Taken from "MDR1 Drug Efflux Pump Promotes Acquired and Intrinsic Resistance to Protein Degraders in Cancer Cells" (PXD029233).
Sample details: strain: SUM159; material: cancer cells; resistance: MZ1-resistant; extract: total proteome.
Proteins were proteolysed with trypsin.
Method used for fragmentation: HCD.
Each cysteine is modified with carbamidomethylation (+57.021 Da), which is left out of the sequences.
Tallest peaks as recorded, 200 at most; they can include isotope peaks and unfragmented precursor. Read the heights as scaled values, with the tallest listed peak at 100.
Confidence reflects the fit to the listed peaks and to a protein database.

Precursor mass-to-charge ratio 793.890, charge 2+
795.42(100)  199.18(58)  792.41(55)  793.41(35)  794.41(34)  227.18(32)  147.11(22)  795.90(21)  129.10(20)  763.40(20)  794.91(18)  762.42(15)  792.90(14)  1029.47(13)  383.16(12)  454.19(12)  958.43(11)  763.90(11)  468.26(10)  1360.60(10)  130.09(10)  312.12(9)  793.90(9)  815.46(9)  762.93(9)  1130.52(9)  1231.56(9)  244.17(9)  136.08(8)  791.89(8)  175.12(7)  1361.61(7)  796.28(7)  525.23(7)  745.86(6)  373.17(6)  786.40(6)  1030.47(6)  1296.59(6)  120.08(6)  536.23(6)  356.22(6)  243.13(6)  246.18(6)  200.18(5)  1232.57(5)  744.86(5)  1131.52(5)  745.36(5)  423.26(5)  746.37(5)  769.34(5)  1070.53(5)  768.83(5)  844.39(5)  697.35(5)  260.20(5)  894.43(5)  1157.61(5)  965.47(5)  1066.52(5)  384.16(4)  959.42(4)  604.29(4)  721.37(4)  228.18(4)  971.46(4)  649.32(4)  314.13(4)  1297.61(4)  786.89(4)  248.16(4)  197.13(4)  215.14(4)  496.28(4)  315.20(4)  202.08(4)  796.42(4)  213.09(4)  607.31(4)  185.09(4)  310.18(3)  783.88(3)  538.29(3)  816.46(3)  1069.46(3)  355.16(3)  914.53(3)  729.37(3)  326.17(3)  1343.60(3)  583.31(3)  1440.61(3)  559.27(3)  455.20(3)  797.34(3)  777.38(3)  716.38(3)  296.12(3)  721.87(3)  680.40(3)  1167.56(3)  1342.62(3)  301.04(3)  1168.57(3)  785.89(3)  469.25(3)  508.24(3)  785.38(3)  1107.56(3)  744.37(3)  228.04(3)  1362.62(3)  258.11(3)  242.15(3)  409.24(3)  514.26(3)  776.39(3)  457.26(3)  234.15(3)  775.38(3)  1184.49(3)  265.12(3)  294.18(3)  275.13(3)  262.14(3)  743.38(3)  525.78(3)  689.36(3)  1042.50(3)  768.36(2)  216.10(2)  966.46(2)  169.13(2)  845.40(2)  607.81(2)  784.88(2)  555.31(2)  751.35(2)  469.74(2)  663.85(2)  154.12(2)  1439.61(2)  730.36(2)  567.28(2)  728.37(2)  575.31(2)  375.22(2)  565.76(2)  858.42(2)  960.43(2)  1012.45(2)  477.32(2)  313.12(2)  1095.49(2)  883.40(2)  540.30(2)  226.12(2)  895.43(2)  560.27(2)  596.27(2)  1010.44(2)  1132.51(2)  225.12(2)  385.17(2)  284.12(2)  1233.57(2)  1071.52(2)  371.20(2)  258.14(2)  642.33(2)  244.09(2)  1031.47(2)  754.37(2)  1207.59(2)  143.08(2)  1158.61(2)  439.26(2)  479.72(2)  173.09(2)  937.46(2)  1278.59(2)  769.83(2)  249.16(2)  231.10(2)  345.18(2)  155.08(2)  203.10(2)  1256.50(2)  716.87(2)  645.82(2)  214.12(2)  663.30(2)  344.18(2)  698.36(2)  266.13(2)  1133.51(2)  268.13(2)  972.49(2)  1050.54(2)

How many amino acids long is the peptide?
14 residues long.

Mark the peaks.
147.11 = y1 +K | 246.18 = y2 +V | 409.24 = y3 +Y | 496.28 = y4 +S | 583.31 = y5 +S | 697.35 = y6 +N | 844.39 = y7 +M[Oxidation] | 958.43 = y8 +N | 479.72 = y8 2+ | 1029.47 = y9 +A | 1130.52 = y10 +T | 565.76 = y10 2+ | 1231.56 = y11 +T | 1360.60 = y12 +E | 227.18 = b2 +LI | 356.22 = b3 +E | 457.26 = b4 +T | 129.10 = y1-H2O | 130.09 = y1-NH3 | 894.43 = y8-CH4SO | 965.47 = y9-CH4SO | 1012.45 = y9-NH3 | 1066.52 = y10-CH4SO | 439.26 = b4-H2O | 540.30 = b5-H2O | 199.18 = a2 | 785.38 = p-NH3 2+ | 326.17 = int. IET-H2O | 344.18 = int. IET | 136.08 = immonium Y | 200.18 = a2 isotope | 228.18 = b2 isotope | 785.89 = p-NH3 2+ isotope | 845.40 = y7 isotope | 895.43 = y8-CH4SO isotope | 959.42 = y8 isotope | 960.43 = y8 2nd isotope | 966.46 = y9-CH4SO isotope | 1030.47 = y9 isotope | 1031.47 = y9 2nd isotope | 1131.52 = y10 isotope | 1232.57 = y11 isotope | 1233.57 = y11 2nd isotope | 1361.61 = y12 isotope | 1362.62 = y12 2nd isotope

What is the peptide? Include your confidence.
#1 LIETTANM[Oxidation]NSSYVK	high, 99%

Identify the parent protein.
Transcriptional regulator ATRX (ATRX, P46100), residues 359 to 372.

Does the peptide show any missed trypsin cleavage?
Missed sites: 0.

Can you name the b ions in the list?
b2, b3 and b4.

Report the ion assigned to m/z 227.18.
The peak at m/z 227.18 is the ion b2, which here means the first 2 residues (LI), charge 1+.